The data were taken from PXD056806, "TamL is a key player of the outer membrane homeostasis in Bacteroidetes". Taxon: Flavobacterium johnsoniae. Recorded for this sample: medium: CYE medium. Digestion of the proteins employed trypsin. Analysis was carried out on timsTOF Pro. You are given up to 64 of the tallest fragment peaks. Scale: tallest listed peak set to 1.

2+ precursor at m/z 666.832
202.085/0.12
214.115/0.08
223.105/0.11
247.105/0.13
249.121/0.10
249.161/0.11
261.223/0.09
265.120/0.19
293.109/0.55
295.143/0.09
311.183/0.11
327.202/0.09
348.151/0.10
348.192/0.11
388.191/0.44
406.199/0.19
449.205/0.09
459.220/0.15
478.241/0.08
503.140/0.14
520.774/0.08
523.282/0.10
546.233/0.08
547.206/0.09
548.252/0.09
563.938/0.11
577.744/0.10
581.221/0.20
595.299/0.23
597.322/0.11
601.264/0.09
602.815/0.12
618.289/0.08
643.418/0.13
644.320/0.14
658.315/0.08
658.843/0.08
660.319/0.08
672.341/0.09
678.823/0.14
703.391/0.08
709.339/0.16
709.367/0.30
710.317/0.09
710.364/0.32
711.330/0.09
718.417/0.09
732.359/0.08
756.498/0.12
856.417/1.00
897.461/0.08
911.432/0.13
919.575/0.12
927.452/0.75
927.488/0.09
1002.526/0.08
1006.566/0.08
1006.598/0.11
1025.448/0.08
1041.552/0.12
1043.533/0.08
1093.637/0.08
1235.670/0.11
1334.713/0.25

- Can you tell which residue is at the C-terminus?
  Lysine, K.

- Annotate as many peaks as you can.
  265.120 = a2; 293.109 = b2; 348.192 = int YLA; 388.191 = b3-H2O; 406.199 = b3; 459.220 = b4-H2O; 520.774 = y9^2+; 595.299 = y5; 658.315 = p-NH3^2+; 709.339 = y6; 856.417 = y7; 927.452 = y8

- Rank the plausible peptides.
  EYLAFNADVYK
Confidence: 99%

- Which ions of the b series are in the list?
  b2 and b3.

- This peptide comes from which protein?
  Gliding motility protein (gldA, O30489), residues 94 to 104 (shared; other genes: 1).

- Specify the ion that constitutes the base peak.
  The ion observed at m/z 856.417 is y7. It represents the last 7 residues (FNADVYK), charge 1+.